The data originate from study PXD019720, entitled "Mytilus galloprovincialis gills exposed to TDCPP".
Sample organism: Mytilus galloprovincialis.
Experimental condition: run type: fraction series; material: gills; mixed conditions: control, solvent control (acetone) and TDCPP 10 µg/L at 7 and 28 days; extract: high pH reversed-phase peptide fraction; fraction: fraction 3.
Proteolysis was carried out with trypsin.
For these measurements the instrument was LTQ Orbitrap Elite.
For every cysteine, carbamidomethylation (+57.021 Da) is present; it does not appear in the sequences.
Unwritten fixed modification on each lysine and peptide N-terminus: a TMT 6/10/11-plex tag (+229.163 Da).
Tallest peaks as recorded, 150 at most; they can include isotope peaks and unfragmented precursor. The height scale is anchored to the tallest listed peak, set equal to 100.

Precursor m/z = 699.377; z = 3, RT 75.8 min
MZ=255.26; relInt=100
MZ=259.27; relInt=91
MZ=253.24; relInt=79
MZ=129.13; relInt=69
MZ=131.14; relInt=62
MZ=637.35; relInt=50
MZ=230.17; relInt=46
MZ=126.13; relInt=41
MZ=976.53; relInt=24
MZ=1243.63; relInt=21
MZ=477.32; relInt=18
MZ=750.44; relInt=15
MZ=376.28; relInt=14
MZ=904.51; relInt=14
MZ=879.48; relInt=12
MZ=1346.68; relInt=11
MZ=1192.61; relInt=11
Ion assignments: y(1) 376.28; y(2) 477.32; y(3) 637.35; y(4) 750.44; y(5) 879.48; y(6) 976.53; y(8) 1192.61; b(4) 904.51; b(8) 1346.68; tag ion 230.17; reporter ion 126.13; reporter ion 129.13; reporter ion 131.14
Candidates, best first:
1) DKSDESPEICTK 99%
Calculated mass: 2095.1076 Da
Cleavages seen: 7 of 11
Precursor neutral mass: 2095.109 Da
Order taken from the database: D1-D4, E5-S6